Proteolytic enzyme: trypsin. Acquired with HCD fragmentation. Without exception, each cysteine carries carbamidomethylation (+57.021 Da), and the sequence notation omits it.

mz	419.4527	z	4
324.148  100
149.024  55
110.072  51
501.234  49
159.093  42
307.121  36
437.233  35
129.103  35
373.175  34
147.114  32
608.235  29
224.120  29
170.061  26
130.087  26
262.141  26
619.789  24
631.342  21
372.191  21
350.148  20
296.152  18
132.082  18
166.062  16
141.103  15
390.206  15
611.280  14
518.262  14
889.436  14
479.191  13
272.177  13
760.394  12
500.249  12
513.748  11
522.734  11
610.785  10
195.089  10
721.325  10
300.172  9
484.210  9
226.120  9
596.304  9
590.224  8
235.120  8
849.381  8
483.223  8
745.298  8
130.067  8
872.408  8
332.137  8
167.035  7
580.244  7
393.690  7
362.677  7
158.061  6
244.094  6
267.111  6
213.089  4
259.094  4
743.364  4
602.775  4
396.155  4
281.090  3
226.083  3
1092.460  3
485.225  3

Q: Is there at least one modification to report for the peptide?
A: Yes. Reportable: deamidation on N5.

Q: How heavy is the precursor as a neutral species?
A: 1673.782 Da. Working: subtract the proton mass 1.00728 from the m/z, then multiply by 4.

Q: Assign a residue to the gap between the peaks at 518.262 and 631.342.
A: The residue matching the gap of 113.080 is leucine or isoleucine (L/I), residue mass 113.084.

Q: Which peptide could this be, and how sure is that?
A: LWHPN[Deamidated]HEELQQDK (prob. 99%)

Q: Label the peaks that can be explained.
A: y1 +K 147.114, y2 +D 262.141, y4 +QQ 518.262, y5 +L 631.342, y6 +E 760.394, y7 +E 889.436, y8(2+) +H 513.748, y10(2+) +PN[Deamidated] 619.789, b2 +LW 300.172, b3 +H 437.233, b6(2+) +PN[Deamidated]H 393.690, b8(2+) +EE 522.734, y1-18 129.103, y1-17 130.087, y3-18 372.191, y3-17 373.175, y4-18 500.249, y4-17 501.234, y6-17 743.364, y7-17 872.408, y10-18(2+) 610.785, y10-17(2+) 611.280, a2 272.177, int(PN[Deamidated]) 213.089, int(HP) 235.120, int(QD) 244.094, int(EE) 259.094, int(HE) 267.111, int(WH-28) 296.152, int(WH) 324.148, int(HPN[Deamidated]) 350.148, int(HEE) 396.155, int(PN[Deamidated]HE) 479.191, int(PN[Deamidated]HEE) 608.235, int(PN[Deamidated]HEEL) 721.325, immonium H 110.072, immonium W 159.093

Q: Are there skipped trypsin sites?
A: None.

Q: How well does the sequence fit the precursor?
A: The m/z calculates to 419.4522, so the error is +1.1 ppm.

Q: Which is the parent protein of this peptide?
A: Transcriptional adapter 1 (TADA1, Q96BN2), residues 308 to 320.